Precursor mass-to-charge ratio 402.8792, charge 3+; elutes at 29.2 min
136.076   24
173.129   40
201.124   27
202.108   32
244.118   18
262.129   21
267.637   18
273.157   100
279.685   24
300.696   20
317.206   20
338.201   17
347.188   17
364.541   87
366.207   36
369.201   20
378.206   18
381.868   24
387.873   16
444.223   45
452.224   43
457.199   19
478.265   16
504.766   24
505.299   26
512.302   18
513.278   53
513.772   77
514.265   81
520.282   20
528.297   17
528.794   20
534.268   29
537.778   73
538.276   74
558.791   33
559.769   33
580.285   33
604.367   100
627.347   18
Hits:
#1 RELDLQRNY (prob. 0.99)
Modifications: none; Elemental formula: C51H83N17O17; Theoretical neutral mass: 1205.6153 Da; Error: +0.4 ppm; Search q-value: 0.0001
Assigned peaks: 136.076 [Imm-Y], 347.188 [y5(2+)], 369.201 [b6-18(2+)], 378.206 [b6(2+)], 452.224 [y3], 504.766 [b8-17(2+)], 513.278 [b8(2+)], 514.265 [b4], 580.285 [y4], 627.347 [b5]

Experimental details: The sample was prepared from Homo sapiens. Conditions of this sample: material: CD34-enriched hematopoietic progenitor cells from mobilized blood; clinical group: benign (no hematological malignancy); extract: HLA class I peptides (W6/32 immunoaffinity); method: nano-LC-MS/MS, Orbitrap Fusion Lumos, CID, positive. These are peptides measured without any protease digest. The spectra were recorded with CID fragmentation.